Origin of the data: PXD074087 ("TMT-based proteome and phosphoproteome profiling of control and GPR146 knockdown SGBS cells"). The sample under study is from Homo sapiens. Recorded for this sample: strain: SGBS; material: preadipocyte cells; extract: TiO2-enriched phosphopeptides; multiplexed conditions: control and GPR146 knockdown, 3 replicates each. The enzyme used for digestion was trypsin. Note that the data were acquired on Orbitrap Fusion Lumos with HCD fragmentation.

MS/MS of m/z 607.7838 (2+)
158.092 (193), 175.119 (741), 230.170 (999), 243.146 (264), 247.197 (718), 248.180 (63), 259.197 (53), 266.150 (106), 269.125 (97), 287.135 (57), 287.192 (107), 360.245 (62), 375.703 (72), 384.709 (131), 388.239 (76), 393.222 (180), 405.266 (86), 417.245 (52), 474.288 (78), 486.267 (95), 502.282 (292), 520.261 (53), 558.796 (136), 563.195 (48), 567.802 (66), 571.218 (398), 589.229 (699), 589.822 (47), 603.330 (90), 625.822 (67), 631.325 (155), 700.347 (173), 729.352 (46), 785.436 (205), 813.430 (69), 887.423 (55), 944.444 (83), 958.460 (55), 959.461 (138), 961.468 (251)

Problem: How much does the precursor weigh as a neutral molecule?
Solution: Evaluating 2 × (m/z − 1.00728) gives 1213.553 Da.

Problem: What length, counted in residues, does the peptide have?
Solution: Length: 8 residues.

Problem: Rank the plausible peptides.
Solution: (+229.16)-GTNES(+79.97)LER, probability 99%

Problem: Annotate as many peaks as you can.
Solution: y1 +R (175.119), y3 +LE (417.245), b1 +(+229.16)-G (287.192), b2 +T (388.239), b3 +N (502.282), b4 +E (631.325), y1-17 (158.092), y2-17 (287.135), y4-98 (486.267), y6-98 (729.352), b5-98 (700.347), b6-98 (813.430), a1 (259.197), a2 (360.245), a3 (474.288), a4 (603.330), precursor-98^2 (558.796), tag ion (230.170)

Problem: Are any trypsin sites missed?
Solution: No missed sites.

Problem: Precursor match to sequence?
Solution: The error is -1.0 ppm relative to the theoretical m/z of 607.7844.

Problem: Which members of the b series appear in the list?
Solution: b1, b2, b3 and b4.